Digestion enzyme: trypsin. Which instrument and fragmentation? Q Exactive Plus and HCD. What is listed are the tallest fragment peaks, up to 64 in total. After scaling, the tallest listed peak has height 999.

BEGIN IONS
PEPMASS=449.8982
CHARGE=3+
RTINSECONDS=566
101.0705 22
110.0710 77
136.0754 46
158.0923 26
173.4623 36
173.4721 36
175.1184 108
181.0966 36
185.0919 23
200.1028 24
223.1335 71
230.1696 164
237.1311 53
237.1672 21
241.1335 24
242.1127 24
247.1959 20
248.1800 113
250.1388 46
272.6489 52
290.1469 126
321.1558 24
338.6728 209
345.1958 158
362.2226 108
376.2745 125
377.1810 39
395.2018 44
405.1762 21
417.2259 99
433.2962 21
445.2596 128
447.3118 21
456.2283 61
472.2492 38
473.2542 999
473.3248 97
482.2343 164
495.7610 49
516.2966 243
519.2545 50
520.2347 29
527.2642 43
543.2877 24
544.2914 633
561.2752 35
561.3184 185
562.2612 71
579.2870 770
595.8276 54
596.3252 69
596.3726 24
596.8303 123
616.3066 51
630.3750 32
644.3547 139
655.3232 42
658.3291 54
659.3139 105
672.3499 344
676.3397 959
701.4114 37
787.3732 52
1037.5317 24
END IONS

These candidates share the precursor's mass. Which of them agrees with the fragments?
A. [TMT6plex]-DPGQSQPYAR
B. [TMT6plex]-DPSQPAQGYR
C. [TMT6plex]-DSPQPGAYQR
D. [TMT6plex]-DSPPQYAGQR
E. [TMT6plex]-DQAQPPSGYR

Pick E, [TMT6plex]-DQAQPPSGYR. Matched b and y fragment ions: 2 for A, 3 for B, 2 for C, 2 for D and 11 for E.

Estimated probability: 0.99
Annotation: 175.1184 -> y1, 395.2018 -> y3, 482.2343 -> y4, 579.2870 -> y5, 290.1469 -> y5++, 676.3397 -> y6, 338.6728 -> y6++, 345.1958 -> b1, 473.2542 -> b2, 544.2914 -> b3, 672.3499 -> b4, 158.0923 -> y1-NH3, 321.1558 -> y2-NH3, 561.2752 -> y5-H2O, 562.2612 -> y5-NH3, 658.3291 -> y6-H2O, 659.3139 -> y6-NH3, 787.3732 -> y7-NH3, 456.2283 -> b2-NH3, 527.2642 -> b3-NH3, 655.3232 -> b4-NH3, 445.2596 -> a2, 516.2966 -> a3, 644.3547 -> a4, 185.0919 -> int. PS, 200.1028 -> int. QA, 242.1127 -> int. PSG, 405.1762 -> int. PSGY, 101.0705 -> immonium Q, 136.0754 -> immonium Y, 230.1696 -> whole tag